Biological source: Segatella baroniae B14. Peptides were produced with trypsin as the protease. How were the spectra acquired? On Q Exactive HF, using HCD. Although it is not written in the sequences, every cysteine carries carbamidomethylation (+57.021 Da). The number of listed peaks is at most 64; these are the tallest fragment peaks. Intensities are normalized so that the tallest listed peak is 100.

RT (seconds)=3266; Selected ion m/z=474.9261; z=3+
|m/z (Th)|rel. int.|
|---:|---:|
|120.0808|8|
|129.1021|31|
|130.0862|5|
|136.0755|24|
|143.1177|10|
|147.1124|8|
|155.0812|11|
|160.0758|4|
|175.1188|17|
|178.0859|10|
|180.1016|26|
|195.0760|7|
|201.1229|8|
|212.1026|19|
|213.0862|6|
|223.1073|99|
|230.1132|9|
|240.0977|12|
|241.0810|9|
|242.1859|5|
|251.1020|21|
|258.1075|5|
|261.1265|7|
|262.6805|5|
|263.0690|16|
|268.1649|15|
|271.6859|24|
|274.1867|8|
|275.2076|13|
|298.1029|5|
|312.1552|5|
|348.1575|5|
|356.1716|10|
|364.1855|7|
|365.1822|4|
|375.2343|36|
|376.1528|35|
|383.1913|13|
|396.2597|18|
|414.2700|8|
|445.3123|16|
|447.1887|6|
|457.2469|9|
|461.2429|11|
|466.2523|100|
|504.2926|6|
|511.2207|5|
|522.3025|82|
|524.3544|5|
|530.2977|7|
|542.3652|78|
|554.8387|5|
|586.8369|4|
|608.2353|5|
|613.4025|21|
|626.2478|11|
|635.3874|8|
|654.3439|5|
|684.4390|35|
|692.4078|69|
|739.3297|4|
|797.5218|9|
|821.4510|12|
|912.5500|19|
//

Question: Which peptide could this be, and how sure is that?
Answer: SYIM[+15.9949]DIAAPGLKK 0.99

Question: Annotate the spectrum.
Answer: 147.1124 = y1, 275.2076 = y2, 445.3123 = y4, 542.3652 = y5, 271.6859 = y5^2, 613.4025 = y6, 684.4390 = y7, 797.5218 = y8, 912.5500 = y9, 530.2977 = y10^2, 586.8369 = y11^2, 251.1020 = b2, 364.1855 = b3, 511.2207 = b4, 626.2478 = b5, 739.3297 = b6, 129.1021 = y1-H2O, 130.0862 = y1-NH3, 554.8387 = y11-CH4SO^2, 608.2353 = b5-H2O, 223.1073 = a2, 268.1649 = internal PGL, 376.1528 = internal IM[+15.9949]D, 396.2597 = internal PGLK, 447.1887 = internal M[+15.9949]DIA, 136.0755 = Imm-Y
Probably co-isolated: QEGLFTVR, 2+, precursor 475.26. Ions: 175.1188 = y1, 258.1075 = b2, 274.1867 = y2, 375.2343 = y3, 522.3025 = y4, 635.3874 = y5, 692.4078 = y6, 821.4510 = y7